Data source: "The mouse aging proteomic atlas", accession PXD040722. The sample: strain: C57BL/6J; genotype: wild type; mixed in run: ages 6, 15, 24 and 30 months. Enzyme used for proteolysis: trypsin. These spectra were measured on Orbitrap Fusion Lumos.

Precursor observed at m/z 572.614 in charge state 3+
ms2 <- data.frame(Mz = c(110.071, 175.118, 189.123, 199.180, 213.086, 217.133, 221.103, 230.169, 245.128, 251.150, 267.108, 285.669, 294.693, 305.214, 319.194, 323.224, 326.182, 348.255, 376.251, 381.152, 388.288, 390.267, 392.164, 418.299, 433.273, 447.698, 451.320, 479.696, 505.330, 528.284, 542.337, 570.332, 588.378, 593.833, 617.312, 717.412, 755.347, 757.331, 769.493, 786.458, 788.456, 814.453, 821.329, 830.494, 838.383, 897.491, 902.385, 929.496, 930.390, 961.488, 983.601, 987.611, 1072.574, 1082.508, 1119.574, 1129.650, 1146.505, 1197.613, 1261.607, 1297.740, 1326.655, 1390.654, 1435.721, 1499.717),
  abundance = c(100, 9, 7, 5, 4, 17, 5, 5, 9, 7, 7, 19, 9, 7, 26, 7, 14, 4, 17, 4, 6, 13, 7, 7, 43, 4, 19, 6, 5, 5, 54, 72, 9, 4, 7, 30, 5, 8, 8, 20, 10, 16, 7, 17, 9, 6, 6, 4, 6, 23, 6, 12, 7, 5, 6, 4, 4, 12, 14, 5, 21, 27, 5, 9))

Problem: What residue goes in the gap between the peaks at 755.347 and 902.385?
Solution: Gap: 147.038 | Match: methionine (M) with oxidation | Residue mass: 147.035

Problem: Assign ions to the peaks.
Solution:
189.123,y2 +LG
326.182,y3 +H
755.347,y6 +WNE
902.385,y7 +M(+15.99)
1146.505,y9 +PF
376.251,b1 +(+304.21)-A
433.273,b2 +G
570.332,b3 +H
285.669,b3(2+)
814.453,b5 +PF
961.488,b6 +M(+15.99)
1261.607,b8 +WN
1390.654,b9 +E
838.383,y7-64
1082.508,y9-64
897.491,b6-64
1197.613,b8-64
1326.655,b9-64
348.255,a1
542.337,a3
786.458,a5
217.133,int PF-28
245.128,int PF
251.150,int HL
267.108,int EH
381.152,int NEH
392.164,int PFM(+15.99)
821.329,int PFM(+15.99)WNE
110.071,immonium H
305.214,intact tag

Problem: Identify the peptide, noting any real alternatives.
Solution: (+304.21)-AGHPFM(+15.99)WNEHLG (secure, 99%)